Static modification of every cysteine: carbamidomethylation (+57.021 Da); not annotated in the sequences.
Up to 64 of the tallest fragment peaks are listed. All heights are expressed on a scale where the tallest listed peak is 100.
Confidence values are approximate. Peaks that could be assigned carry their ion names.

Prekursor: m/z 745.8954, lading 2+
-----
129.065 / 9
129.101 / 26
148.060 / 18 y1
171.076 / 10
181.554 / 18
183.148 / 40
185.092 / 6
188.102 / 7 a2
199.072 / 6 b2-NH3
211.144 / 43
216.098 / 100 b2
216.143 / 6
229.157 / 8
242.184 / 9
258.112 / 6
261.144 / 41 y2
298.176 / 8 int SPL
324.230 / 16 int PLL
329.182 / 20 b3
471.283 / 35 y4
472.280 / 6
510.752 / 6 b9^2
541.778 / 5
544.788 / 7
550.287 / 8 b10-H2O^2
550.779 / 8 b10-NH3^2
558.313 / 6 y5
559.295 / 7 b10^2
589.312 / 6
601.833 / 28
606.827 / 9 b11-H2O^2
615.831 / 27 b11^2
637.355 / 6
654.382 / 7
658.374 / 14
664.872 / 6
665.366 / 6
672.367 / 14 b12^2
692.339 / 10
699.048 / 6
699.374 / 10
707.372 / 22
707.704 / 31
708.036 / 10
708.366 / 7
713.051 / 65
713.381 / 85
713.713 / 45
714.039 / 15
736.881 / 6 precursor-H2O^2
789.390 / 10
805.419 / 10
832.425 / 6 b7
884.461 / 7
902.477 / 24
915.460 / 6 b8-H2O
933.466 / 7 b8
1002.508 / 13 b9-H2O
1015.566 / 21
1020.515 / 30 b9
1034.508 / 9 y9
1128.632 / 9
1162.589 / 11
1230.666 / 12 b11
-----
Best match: TNLKKCSTSPLLE, 99%
Error: -3.2 ppm | Protein match: Lactotransferrin (LTF, P02788) | Species: Homo sapiens | Precursor neutral mass: 1489.776 Da

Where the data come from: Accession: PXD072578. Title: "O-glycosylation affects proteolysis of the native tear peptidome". The sample was prepared from Homo sapiens. These peptides were analyzed without prior protease digestion. The instrument in this experiment was Orbitrap Eclipse; ions were fragmented by HCD.